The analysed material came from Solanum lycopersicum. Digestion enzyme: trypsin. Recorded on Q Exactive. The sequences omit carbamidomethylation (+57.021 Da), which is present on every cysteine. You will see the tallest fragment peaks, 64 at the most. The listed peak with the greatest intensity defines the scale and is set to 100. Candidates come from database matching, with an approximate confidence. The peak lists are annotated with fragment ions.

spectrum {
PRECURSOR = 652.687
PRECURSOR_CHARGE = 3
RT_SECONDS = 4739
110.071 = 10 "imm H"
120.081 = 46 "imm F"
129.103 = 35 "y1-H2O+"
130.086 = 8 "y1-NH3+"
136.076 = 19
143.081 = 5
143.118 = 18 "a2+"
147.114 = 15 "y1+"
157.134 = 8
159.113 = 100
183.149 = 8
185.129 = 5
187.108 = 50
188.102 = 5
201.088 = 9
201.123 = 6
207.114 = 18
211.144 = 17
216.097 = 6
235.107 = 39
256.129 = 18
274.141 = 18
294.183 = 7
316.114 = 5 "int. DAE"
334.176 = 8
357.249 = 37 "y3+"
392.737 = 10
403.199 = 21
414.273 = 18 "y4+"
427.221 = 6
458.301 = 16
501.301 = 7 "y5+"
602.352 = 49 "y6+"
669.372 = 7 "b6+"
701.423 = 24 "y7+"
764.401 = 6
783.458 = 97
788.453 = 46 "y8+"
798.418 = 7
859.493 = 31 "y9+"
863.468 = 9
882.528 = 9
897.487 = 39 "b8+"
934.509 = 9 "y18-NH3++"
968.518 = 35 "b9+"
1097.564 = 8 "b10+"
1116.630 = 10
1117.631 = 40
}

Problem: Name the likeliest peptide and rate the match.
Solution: AVLHTFLDAEASVTSGPLK (99%)

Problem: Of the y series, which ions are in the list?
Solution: y1, y3, y4, y5, y6, y7, y8 and y9.

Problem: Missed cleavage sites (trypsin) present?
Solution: No missed sites.

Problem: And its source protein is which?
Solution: acyl-CoA oxidase (A0A3Q7IB30), residues 705 to 723.

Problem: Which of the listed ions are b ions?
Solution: b6, b8, b9 and b10.